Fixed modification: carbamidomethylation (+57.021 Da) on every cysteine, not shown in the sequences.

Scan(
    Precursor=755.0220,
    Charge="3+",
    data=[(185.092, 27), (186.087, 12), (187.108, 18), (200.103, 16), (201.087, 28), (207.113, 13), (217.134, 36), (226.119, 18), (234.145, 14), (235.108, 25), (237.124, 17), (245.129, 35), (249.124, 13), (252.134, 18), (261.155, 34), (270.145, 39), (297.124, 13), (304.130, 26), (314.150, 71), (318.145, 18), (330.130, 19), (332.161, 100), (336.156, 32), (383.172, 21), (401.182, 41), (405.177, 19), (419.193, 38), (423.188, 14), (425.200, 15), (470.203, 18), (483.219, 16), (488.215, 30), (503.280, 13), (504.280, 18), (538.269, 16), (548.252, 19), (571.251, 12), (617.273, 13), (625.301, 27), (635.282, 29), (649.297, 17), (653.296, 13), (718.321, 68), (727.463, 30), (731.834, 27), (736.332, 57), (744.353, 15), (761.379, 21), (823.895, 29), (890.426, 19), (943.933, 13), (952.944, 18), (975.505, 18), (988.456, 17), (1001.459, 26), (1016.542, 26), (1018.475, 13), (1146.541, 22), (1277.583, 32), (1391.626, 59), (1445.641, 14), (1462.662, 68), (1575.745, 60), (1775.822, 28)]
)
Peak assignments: {"b2": 187.108, "y2": 261.155, "b3-H2O": 270.145, "internal-AEE": 330.130, "y4": 504.280, "b6": 617.273, "y12^2+": 731.834, "y6-NH3": 744.353, "y6": 761.379, "y14^2+": 823.895, "y7": 890.426, "y16-H2O^2+": 943.933, "y16^2+": 952.944, "y17^2+": 988.456, "y8-NH3": 1001.459, "y8": 1018.475, "y9": 1146.541, "y10": 1277.583, "y11": 1391.626, "y12-NH3": 1445.641, "y12": 1462.662, "y13": 1575.745, "y15": 1775.822}
Putative IDs:
1. VSTAEEALANMQQEQEDKNK (0.99)
Modifications: none
Chemical formula: C91H151N27O38S
Calculated mass: 2262.0434 Da
Precursor error: +0.3 ppm
Matched intensity: 36%
Backbone bonds with an ion: 15 of 19
Protein match: Sterol regulatory element-binding protein ECM22 (ECM22, Q05958)
Location: 332-351
Taxon: Saccharomyces cerevisiae
Order not shown by the fragments: V1-S2, Q15-E16, D17-K18, N19-K20

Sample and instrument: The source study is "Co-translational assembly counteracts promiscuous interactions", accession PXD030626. The sample was sourced from Saccharomyces cerevisiae. Strep-Tactin affinity pull-down eluates reduced (TCEP), alkylated (IAA), S-trap tryptic digestion, OASIS desalting; nano-LC C18 (50 cm) 90 min gradient, data-dependent HCD on Orbitrap Fusion Lumos. Experimental condition: material: affinity pull-down eluate. Protease for the digest: trypsin. Which instrument? Orbitrap Fusion Lumos. Note that fragments of known charge are reported as if singly charged.